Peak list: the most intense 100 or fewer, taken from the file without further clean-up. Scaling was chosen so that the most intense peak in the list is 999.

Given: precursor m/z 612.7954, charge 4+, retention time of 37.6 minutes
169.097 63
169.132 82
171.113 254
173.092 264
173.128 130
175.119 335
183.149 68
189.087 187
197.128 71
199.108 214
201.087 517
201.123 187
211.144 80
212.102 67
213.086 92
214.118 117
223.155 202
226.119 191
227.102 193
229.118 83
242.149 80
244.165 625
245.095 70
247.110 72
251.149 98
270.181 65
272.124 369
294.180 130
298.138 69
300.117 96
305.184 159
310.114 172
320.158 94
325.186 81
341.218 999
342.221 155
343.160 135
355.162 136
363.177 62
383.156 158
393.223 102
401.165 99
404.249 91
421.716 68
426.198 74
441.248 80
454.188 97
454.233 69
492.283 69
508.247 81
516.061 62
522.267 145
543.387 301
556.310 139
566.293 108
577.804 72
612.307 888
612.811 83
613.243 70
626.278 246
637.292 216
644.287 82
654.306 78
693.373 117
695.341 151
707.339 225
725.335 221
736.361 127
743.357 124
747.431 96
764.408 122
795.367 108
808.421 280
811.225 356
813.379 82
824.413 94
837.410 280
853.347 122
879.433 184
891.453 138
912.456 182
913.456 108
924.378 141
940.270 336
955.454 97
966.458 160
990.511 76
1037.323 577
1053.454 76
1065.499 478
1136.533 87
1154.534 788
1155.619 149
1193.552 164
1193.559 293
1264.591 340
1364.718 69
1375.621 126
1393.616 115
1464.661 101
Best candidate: EAAEAATVVAAAEAGAGEDAHSQPPK (99%)
Mods: none
Elemental formula: C102H162N30O40
Mass error: -1.6 ppm
Explained intensity: 37%
Bond coverage: 17 of 25
Neutral mass: 2447.152 Da
Residues whose order the peaks leave open: E1-A2, A5-T7, V9-A11, G17-E18, S22-Q23, P25-K26
Ions assigned:
341.218 → y_3
244.165 → y_2
201.087 → b_2
1065.499 → y_10
272.124 → b_3
1264.591 → y_13
173.092 → a_2
171.113 → y_3^2
626.278 → b_7-H2O
879.433 → y_8
1193.552 → y_12
383.156 → b_4-H2O
342.221 → y_3 M+1
556.310 → y_5
343.160 → internal AAEA
1375.621 → y_14-H2O
743.357 → b_8
764.408 → y_7
214.118 → internal AAA
693.373 → y_6
1393.616 → y_14
795.367 → y_17-NH3^2
1464.661 → y_15
401.165 → b_4
454.188 → b_5-H2O
824.413 → b_9-H2O
1136.533 → y_11
644.287 → b_7
242.149 → internal VAA
270.181 → internal VVA

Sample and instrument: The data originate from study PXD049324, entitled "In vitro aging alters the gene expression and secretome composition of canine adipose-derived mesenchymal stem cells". Derived from Canis lupus familiaris. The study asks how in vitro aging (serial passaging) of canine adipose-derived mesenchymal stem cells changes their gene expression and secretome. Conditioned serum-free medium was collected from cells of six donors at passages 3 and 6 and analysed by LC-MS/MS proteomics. Sample details: strain: adipose-derived mesenchymal stem cells; material: secretome (conditioned culture medium); health: healthy donor; medium: serum-free DMEM low glucose, 48 h; extract: TCA/deoxycholate protein precipitation, trypsin digest. Peptides were produced with trypsin as the protease. What were the spectra measured on? Q Exactive Plus.